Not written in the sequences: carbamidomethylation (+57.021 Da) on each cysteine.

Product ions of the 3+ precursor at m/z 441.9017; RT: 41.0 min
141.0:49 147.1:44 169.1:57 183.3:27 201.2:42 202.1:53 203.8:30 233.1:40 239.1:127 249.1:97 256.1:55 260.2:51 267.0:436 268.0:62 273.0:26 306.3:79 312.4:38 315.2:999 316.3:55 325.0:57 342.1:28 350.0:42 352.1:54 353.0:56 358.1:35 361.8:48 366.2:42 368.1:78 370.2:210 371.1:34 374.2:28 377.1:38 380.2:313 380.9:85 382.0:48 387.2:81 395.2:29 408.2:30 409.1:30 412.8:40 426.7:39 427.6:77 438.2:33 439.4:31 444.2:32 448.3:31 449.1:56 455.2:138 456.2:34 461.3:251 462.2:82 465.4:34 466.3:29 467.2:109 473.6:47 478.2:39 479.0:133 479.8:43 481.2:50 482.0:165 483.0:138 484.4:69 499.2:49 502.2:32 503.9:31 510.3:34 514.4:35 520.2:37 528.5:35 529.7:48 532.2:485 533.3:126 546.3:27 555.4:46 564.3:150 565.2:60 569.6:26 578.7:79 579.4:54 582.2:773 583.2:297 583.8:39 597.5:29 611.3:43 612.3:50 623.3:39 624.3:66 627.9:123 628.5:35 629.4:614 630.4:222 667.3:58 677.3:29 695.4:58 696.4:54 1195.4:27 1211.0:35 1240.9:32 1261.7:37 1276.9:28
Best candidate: HETVDIPASNIK
ID confidence: firm
Backbone bonds with an ion: 10 of 11; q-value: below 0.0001; Taxon: Filifactor alocis; Precursor neutral mass: 1322.683 Da
Labelled peaks: 147.1 y1 +K; 260.2 y2 +I; 374.2 y3 +N; 461.3 y4 +S; 532.2 y5 +A; 629.4 y6 +P; 315.2 y6^2; 479.0 y9^2 +VDI; 267.0 b2 +HE; 368.1 b3 +T; 467.2 b4 +V; 582.2 b5 +D; 695.4 b6 +I; 249.1 b2-18; 564.3 b5-18; 677.3 b6-18; 239.1 a2; 462.2 y4 M+1; 533.3 y5 M+1; 565.2 b5-18 M+1; 583.2 b5 M+1; 630.4 y6 M+1

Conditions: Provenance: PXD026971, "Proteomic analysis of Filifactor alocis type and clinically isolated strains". Origin (species): Filifactor alocis. The sample: material: cells; medium: fastidious anaerobe agar; time: 3 days; extract: tryptic digest (PreOmics iST). Proteins were subjected to digestion with trypsin. Instrument = Orbitrap Fusion; fragmentation = HCD. Fragment m/z values are accurate only to about 0.5.